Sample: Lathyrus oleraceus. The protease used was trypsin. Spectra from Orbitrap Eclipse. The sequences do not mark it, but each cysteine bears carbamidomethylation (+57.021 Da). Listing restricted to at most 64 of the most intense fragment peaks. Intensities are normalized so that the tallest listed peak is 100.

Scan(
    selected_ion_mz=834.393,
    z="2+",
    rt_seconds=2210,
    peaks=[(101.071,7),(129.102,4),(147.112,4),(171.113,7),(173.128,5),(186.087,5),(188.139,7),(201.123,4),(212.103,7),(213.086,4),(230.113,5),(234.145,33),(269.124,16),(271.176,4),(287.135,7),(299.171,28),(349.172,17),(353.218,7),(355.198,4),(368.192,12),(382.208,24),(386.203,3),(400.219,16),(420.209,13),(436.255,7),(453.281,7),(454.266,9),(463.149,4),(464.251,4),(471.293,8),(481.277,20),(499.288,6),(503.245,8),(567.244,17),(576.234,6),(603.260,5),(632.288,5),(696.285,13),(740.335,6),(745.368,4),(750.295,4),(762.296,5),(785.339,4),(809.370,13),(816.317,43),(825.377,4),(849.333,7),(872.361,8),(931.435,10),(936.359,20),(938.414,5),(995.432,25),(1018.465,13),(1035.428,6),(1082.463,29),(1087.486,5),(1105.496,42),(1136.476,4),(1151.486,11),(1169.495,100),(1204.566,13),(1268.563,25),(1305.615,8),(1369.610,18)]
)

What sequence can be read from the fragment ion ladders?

The neutral mass calculated from the precursor m/z 834.393 and charge 2+ is 1666.771 Da.

We read the y series from the C-terminus, starting from water plus a proton (19.018):
y1 147.112: +128.094 = K
y2 234.145: +87.033 = S
y3 349.172: +115.027 = D
y4 420.209: +71.037 = A
y5 567.244: +147.035 = M(+15.99)
y6 696.285: +129.041 = E
y7 809.370: +113.085 = L/I
y8 938.414: +129.044 = E
y9 995.432: +57.018 = G
y10 1082.463: +87.031 = S
y11 1169.495: +87.032 = S
y12 1268.563: +99.068 = V
y13 1369.610: +101.047 = T
Last y ion to whole peptide (MH+): 298.17 = a gap, not read here

In the b series, reading runs from the N-terminus and begins at a proton (1.007):
b2 171.113: +170.106 = a gap, perhaps A + V, or G + L/I
b3 299.171: +128.058 = Q
b4 400.219: +101.048 = T
b5 499.288: +99.069 = V

From these steps alone: <gap 170.106>QTVSSGELEM(ox)ADSK. L is written for L/I.

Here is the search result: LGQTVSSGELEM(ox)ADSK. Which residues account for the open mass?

LG accounts for the 170.106 gap (calc. 170.106).
Its calculated mass is 1666.772 Da, and the precursor gives 1666.771.

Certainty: 99%
Peak annotations: y11 at 1169.495; y11-CH4SO at 1105.496; y2 at 234.145; y10 at 1082.463; b3 at 299.171; y9 at 995.432; y12 at 1268.563; b4-H2O at 382.208; b5-H2O at 481.277; y13 at 1369.610; y3 at 349.172; y5 at 567.244; b4 at 400.219; int(GQT-H2O) at 269.124; y10-CH4SO at 1018.465; y12-CH4SO at 1204.566; y4 at 420.209; y6 at 696.285; y7 at 809.370; y11-H2O at 1151.486; y9-CH4SO at 931.435; y13-CH4SO at 1305.615; a5 at 471.293; y5-CH4SO at 503.245; b2 at 171.113; int(GQT) at 287.135; int(QT-H2O) at 212.103; immonium Q at 101.071; y14-H2O²⁺ at 740.335; b5 at 499.288; y8 at 938.414; int(GQ) at 186.087; int(TV-CO) at 173.128; int(QT) at 230.113; y6-CH4SO at 632.288; int(TV) at 201.123; precursor-H2O²⁺ at 825.377; y1-H2O at 129.102; int(EM(ox)AD) at 463.149; y7-CH4SO at 745.368; y1 at 147.112; a3 at 271.176; int(GQTV) at 386.203